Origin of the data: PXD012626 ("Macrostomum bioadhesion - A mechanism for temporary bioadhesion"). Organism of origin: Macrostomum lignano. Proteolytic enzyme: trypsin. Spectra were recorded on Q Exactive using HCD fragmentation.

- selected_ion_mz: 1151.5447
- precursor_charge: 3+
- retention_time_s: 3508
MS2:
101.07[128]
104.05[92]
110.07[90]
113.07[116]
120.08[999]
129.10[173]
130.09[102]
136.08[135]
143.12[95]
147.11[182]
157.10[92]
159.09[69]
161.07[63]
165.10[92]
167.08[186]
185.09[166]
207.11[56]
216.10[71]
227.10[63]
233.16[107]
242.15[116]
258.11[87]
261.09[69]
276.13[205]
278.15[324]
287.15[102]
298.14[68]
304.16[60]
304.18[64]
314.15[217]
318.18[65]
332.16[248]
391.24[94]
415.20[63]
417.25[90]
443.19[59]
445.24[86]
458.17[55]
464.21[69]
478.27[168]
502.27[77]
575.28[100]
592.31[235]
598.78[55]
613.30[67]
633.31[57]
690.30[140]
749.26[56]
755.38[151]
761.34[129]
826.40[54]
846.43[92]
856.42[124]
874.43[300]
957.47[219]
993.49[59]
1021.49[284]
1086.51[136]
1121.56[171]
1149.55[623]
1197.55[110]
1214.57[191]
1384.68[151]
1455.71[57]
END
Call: FRC(cam)PEALFQPSFLGMESAGIQETTYNSIMK (0.99)
Modified residues: carbamidomethylation on C3
Chemical formula: C153H234N38O47S3
Calculated monoisotopic mass: 3451.6251 Da
Precursor error: -3.7 ppm
Matched intensity: 87%
Measured neutral mass: 3451.612 Da
Fragment annotation:
m/z 147.11: y1
m/z 278.15: y2
m/z 391.24: y3
m/z 478.27: y4
m/z 592.31: y5
m/z 755.38: y6
m/z 856.42: y7
m/z 957.47: y8
m/z 1086.51: y9
m/z 1214.57: y10
m/z 1384.68: y12
m/z 1455.71: y13
m/z 304.18: b2
m/z 464.21: b3
m/z 690.30: b5
m/z 761.34: b6
m/z 874.43: b7
m/z 1021.49: b8
m/z 1149.55: b9
m/z 575.28: b9++
m/z 129.10: y1-H2O
m/z 130.09: y1-NH3
m/z 1197.55: y10-NH3
m/z 598.78: y10-H2O++
m/z 287.15: b2-NH3
m/z 846.43: a7
m/z 993.49: a8
m/z 1121.56: a9
m/z 157.10: internal-PS-CO
m/z 167.08: internal-PS-H2O
m/z 185.09: internal-PS
m/z 216.10: internal-SAG
m/z 227.10: internal-PE
m/z 242.15: internal-IQ
m/z 258.11: internal-QE
m/z 261.09: internal-ME
m/z 276.13: internal-FQ
m/z 298.14: internal-PEA
m/z 314.15: internal-PSF-H2O
m/z 318.18: internal-FLG
m/z 332.16: internal-PSF
m/z 445.24: internal-PSFL
m/z 458.17: internal-C(cam)PEA
m/z 502.27: internal-PSFLG
m/z 633.31: internal-PSFLGM
m/z 101.07: immonium Q
m/z 104.05: immonium M
m/z 120.08: immonium F
m/z 136.08: immonium Y